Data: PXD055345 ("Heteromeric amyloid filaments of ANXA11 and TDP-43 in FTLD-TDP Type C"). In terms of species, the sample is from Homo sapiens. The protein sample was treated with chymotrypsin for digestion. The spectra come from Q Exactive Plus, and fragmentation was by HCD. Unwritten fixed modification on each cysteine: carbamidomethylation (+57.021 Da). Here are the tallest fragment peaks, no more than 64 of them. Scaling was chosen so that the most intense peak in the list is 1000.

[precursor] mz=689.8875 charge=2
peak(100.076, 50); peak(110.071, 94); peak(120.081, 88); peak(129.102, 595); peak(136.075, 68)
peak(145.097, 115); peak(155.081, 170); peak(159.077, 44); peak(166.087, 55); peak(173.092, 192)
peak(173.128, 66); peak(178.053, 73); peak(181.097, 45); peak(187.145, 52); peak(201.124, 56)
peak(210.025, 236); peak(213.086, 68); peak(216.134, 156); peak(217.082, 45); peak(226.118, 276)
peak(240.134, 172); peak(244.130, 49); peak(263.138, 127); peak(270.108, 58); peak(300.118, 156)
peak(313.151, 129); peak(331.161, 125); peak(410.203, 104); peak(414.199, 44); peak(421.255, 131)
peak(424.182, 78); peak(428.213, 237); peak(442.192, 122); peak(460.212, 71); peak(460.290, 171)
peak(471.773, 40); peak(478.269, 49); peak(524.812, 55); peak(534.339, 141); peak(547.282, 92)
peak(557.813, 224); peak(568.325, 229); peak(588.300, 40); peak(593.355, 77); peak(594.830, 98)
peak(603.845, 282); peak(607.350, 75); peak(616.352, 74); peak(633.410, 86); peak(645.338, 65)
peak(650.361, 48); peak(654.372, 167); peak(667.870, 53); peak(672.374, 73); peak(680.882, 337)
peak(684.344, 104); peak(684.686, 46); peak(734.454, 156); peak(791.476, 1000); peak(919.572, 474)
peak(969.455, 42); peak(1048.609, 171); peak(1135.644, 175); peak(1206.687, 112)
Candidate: ATASEKGTVIRVF (confident)
Modified residues: none
Chemical formula: C61H103N17O19
Calculated mass: 1377.7616 Da
Intensity explained: 64%
Bond coverage: 12 of 12
Source protein: WD repeat domain phosphoinositide-interacting protein 2 (WIPI2, Q9Y4P8)
Neutral mass: 1377.760 Da
Residues whose order the peaks leave open: none
Fragment ions: F immonium at 120.081; a2 at 145.097; b2-H2O at 155.081; int AS at 159.077; y1 at 166.087; b2 at 173.092; int TV-CO at 173.128; int TV at 201.124; a3 at 216.134; int SE at 217.082; b3-H2O at 226.118; b3 at 244.130; b4-H2O at 313.151; b4 at 331.161; y3 at 421.255; b5-H2O at 442.192; y8++ at 460.290; y9++ at 524.812; y4 at 534.339; b11++ at 557.813; y10++ at 568.325; b6 at 588.300; y11++ at 603.845; b12++ at 607.350; y5 at 633.410; y12++ at 654.372; p-H2O++ at 680.882; y6 at 734.454; y7 at 791.476; y8 at 919.572; y9 at 1048.609; y10 at 1135.644; y11 at 1206.687